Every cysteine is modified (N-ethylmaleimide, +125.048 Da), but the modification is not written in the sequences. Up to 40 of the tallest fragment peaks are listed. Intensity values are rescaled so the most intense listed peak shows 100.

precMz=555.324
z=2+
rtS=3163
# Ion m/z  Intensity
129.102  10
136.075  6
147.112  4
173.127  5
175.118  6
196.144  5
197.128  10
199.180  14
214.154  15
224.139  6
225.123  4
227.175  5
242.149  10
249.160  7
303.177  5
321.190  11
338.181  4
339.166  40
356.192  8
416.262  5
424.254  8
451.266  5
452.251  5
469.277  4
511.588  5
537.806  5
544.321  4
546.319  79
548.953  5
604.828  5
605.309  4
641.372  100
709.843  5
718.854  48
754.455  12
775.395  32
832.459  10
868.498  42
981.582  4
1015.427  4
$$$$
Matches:
1) QLNLPQIQR, very strong, 99%
Formula: C48H84N16O14; Bonds covered: 8 of 8
Assignments: 175.118: y1; 214.154: a2; 224.139: b2-H2O; 225.123: b2-NH3; 242.149: b2; 303.177: y2; 321.190: y5^2+; 338.181: b3-H2O; 339.166: b3-NH3; 356.192: b3; 416.262: y3; 451.266: b4-H2O; 452.251: b4-NH3; 469.277: b4; 544.321: y4; 546.319: p-H2O^2+; 641.372: y5; 754.455: y6; 868.498: y7; 981.582: y8

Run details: Species in the dataset: Yarrowia lipolytica and Rhodotorula toruloides. Recorded for this sample: strain: IFO0880; material: cells; method: label-free data-dependent acquisition, Orbitrap Fusion Lumos. Proteolysis: trypsin. Fragmentation by HCD.